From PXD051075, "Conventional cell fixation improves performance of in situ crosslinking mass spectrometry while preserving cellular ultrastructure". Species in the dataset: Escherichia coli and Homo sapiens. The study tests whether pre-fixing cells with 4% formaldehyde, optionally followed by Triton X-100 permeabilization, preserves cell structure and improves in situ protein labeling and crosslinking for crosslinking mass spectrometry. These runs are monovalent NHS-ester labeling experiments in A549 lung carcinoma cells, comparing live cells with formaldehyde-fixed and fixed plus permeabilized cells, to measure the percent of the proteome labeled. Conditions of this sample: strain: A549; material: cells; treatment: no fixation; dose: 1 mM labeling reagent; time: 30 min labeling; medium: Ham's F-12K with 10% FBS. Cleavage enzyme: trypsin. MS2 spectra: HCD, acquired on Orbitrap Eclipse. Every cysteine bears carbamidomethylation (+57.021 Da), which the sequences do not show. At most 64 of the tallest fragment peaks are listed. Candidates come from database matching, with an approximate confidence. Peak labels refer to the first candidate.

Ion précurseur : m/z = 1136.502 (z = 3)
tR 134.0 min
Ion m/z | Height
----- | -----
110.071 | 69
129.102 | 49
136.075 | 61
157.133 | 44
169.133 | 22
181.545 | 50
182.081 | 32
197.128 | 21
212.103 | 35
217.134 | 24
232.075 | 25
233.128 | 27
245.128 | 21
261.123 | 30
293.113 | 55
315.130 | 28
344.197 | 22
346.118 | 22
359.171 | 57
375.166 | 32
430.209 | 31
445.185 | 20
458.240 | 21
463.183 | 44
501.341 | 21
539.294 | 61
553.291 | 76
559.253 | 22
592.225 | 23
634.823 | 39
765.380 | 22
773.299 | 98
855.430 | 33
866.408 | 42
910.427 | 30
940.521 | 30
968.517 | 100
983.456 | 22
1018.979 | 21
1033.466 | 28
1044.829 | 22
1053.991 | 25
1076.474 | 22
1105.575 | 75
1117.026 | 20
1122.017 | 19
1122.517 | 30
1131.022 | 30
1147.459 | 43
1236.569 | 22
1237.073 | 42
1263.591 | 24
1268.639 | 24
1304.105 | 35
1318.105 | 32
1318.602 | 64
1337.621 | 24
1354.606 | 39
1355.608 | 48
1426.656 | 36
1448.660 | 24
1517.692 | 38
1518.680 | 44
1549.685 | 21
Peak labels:
Imm-H	110.071
Imm-Y	136.075
a2	157.133
y1	182.081
int(PN)	212.103
int(YP-CO)	233.128
int(YP)	261.123
y2-H2O	293.113
int(PNY)	375.166
int(PYSD)	463.183
b10++	553.291
int(PYSDE)	592.225
b11++	634.823
b13++	765.380
y6	773.299
b8	855.430
b15++	866.408
a9	940.521
b9	968.517
b17++	983.456
b18++	1018.979
b10	1105.575
b20-H2O++	1122.017
b20-NH3++	1122.517
b20++	1131.022
y9	1147.459
b22++	1236.569
b22++ 13C	1237.073
b11	1268.639
b23++	1318.105
b23++ 13C	1318.602
Rank 1: AIDGLDRNLHYFNSDSFASHPNYPYSDEY
Confidence: 90%
Modifications: none
Elemental formula: C153H207N39O51
Theoretical neutral mass: 3406.4803 Da
Bond coverage: 12 of 28
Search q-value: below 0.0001
Protein match: Aldo-keto reductase family 1 member C3 (AKR1C3, P42330)
Neutral mass: 3406.484 Da
Order not fixed by the main ion series: A1-N8, F12-N13, S14-D15, S16-F17, S19-H20, P21-N22, P24-E28